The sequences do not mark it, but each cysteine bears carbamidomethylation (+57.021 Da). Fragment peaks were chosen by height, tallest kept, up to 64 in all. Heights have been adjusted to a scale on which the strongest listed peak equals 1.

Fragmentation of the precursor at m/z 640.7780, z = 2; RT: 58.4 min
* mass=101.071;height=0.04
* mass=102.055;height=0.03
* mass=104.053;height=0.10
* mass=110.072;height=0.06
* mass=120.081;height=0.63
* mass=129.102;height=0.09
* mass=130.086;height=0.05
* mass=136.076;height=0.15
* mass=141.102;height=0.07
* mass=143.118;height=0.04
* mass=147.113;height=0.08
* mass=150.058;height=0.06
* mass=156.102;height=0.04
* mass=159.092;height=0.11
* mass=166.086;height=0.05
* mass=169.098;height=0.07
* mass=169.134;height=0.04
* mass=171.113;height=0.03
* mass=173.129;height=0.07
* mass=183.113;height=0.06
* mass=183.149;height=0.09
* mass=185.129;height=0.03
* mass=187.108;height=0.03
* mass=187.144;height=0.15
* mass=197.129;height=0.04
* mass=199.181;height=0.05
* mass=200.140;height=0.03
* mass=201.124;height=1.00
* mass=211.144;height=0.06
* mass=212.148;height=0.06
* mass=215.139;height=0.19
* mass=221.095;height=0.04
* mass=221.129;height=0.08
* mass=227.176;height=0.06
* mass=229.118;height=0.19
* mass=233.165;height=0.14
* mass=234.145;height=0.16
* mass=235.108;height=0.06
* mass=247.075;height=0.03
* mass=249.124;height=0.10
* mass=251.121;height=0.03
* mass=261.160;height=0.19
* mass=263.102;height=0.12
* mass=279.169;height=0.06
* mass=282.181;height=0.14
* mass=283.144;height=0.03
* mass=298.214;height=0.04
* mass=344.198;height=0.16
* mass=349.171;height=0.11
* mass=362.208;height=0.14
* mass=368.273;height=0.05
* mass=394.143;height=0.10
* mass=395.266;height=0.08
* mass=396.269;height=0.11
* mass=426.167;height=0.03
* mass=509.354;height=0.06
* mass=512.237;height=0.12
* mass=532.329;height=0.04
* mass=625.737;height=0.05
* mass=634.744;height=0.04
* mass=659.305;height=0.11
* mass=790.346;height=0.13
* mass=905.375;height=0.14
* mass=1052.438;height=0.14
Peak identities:
mz,ion
147.113,y1
234.145,y2
349.171,y3
512.237,y4
659.305,y5
790.346,y6
905.375,y7
1052.438,y8
229.118,b2
129.102,y1-18
130.086,y1-17
201.124,a2
233.165,int. IF-28
235.108,int. FD-28
247.075,int. DM
261.160,int. IF
263.102,int. FD
394.143,int. FDM
426.167,int. FYD
104.053,imm M
120.081,imm F
136.076,imm Y
Best match: DIFDMFYDSK (confident, 99%)
Monoisotopic mass: 1279.5431 Da
Share of listed intensity explained: 58%
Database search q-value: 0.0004
Source protein: E3 ubiquitin-protein ligase TOM1 (TOM1, Q03280)
Residues: 2233-2242
Protein's organism: Saccharomyces cerevisiae
Measured neutral mass: 1279.541 Da
Residues whose order the peaks leave open: D1-I2

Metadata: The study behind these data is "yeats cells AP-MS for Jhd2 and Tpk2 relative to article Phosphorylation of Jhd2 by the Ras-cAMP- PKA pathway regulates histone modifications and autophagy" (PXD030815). The sample was taken from Saccharomyces cerevisiae. Sample details: material: affinity-purified protein complexes from cell lysate; medium: YPD rich medium; time: grown to OD600 1.0; extract: anti-FLAG or IgG bead affinity purification, on-bead trypsin digest. Digest: trypsin. How were the spectra acquired? On Q Exactive HF, using HCD.